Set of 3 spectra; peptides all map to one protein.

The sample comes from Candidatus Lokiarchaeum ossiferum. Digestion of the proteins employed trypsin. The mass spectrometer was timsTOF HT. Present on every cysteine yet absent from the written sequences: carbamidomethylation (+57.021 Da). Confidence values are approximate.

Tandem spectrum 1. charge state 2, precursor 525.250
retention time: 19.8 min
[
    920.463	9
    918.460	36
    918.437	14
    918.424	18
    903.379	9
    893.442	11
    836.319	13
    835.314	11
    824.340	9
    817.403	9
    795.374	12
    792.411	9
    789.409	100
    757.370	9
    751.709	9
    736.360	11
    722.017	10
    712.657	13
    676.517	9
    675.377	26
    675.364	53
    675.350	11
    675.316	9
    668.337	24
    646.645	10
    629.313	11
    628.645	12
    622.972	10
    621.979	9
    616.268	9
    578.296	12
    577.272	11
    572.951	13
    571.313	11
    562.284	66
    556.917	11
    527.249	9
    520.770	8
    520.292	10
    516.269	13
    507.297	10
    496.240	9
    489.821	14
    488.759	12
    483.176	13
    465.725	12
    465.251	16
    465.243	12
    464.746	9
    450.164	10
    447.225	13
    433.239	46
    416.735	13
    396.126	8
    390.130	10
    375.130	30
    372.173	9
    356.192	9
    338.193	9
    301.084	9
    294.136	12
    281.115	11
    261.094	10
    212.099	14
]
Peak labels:
mz,ion
433.239,y4
562.284,y5 +E
675.364,y6 +L
338.193,y6++
789.409,y7 +N
918.460,y8 +E
261.094,b2 +ME
375.130,b3 +N
903.379,b8
Candidate: MENLESAQK [99%]

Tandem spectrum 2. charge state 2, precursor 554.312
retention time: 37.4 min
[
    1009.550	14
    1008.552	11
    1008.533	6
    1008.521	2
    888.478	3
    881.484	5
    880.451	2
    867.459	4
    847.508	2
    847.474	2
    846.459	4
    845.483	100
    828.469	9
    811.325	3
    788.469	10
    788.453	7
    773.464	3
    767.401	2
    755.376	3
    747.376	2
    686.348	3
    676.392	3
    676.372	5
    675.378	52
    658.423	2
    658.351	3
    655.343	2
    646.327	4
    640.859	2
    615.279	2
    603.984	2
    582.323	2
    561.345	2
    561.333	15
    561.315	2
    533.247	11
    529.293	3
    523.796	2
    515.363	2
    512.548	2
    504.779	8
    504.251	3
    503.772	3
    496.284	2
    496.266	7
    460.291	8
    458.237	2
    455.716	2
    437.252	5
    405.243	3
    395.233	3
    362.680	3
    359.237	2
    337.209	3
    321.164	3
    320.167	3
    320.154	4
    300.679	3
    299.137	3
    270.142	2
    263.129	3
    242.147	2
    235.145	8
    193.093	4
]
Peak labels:
mz,ion
359.237,y3 +ALR
460.291,y4 +T
561.333,y5 +T
675.378,y6 +N
788.469,y7 +L
845.483,y8 +G
1008.552,y9 +Y
504.779,y9++
320.154,b3 +VYG
658.351,y6-NH3
828.469,y8-NH3
496.266,y9-NH3++
235.145,a2
1009.550,y9 isotope
Candidate: VYGLNTTALR [99%]

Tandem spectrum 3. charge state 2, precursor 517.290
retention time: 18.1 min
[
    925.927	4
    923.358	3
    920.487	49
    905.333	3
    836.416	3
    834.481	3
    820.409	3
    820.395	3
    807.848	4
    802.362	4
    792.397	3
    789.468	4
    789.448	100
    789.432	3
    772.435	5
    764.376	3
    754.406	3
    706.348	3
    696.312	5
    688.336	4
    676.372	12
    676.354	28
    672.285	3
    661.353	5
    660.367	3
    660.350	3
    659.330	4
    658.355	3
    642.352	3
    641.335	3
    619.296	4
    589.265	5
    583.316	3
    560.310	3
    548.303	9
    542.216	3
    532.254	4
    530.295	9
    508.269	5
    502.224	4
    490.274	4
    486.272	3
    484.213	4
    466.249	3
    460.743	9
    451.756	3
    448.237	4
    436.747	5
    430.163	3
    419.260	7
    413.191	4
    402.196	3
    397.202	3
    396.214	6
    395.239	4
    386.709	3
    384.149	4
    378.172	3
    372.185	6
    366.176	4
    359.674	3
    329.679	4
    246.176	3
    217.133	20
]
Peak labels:
mz,ion
419.260,y4
548.303,y5 +E
676.354,y6 +Q
789.448,y7 +I
920.487,y8 +M
460.743,y8++
486.272,b4
530.295,y5-H2O
658.355,y6-H2O
659.330,y6-NH3
329.679,y6-H2O++
386.709,y7-NH3++
217.133,a2
402.196,internal ESGK
Candidate: IMIQESGKK [99%]

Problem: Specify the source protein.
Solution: GDP-mannose 4,6-dehydratase (NEF87_004317, A0ABY6HWY8).

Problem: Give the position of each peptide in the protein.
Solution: MENLESAQK (41-49), VYGLNTTALR (164-173), IMIQESGKK (256-264).

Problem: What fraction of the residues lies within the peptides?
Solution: They cover 28 of 317 residues (9%).